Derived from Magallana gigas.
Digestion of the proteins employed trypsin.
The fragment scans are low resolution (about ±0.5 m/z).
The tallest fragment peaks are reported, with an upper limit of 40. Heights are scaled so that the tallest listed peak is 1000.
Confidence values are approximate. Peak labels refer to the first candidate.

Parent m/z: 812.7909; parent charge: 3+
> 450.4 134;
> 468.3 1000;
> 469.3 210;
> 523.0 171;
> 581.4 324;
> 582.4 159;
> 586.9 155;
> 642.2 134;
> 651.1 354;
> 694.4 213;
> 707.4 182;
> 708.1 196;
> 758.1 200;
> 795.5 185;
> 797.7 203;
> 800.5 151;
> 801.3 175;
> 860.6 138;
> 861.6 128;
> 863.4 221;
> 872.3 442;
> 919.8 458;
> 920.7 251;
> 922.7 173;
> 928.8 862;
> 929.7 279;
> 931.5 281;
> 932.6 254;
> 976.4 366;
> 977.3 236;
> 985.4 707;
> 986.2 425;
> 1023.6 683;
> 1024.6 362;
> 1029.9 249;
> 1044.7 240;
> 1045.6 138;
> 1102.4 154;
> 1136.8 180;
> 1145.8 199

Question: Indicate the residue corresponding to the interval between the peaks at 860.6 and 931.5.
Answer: Peak-to-peak difference 70.9; matches alanine (A), residue mass 71.0.

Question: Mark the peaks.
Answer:
* 450.4 = y4-H2O
* 468.3 = y4
* 469.3 = y4+i
* 523.0 = b11²⁺
* 581.4 = y5
* 582.4 = y5+i
* 586.9 = b12²⁺
* 651.1 = b13²⁺
* 694.4 = y6
* 707.4 = b14²⁺
* 758.1 = b15²⁺
* 860.6 = b9
* 872.3 = b17²⁺
* 922.7 = y8
* 928.8 = b18²⁺
* 931.5 = b10
* 985.4 = b19²⁺
* 1023.6 = y9
* 1024.6 = y9+i
* 1029.9 = y19²⁺
* 1044.7 = b11
* 1045.6 = b11+i
* 1102.4 = b21²⁺
* 1136.8 = y10 or b22-H2O²⁺
* 1145.8 = b22²⁺

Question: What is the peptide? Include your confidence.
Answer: SGPHPASLLALQQITDLLLPHSK (0.99)

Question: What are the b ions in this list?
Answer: b9, b10, b11, b12, b13, b14, b15, b17, b18, b19, b21 and b22.

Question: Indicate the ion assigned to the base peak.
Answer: The ion at m/z 468.3 is y4, corresponding to the last 4 residues (PHSK), charge 1+.

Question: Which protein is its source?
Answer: Class II aldolase/adducin N-terminal domain-containing protein (A0A8W8IMS4), residues 66 to 88 (other genes whose proteins hold it: 1).